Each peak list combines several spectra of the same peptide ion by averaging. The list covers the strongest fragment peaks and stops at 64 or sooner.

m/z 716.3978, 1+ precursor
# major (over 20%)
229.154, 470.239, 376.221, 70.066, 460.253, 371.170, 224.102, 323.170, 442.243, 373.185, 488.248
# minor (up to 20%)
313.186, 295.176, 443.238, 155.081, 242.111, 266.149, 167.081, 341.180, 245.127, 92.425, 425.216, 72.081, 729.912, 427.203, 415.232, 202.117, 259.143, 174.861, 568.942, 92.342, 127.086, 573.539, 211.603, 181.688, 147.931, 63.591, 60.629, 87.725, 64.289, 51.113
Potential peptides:
1) GPSVFPL (very high)
Modifications: none; Explained intensity: 62%; Backbone bonds with an ion: 4 of 6; Order not fixed by the main ion series: G1-P2, P6-L7
Peak identities:
mz,ion
229.154,y2
376.221,y3
155.081,b2
242.111,b3
341.180,b4
488.248,b5
323.170,b4-H2O
470.239,b5-H2O
127.086,a2
313.186,a4
460.253,a5
245.127,int(FP)
70.066,immonium P
72.081,immonium V

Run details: Peptides were fragmented with HCD.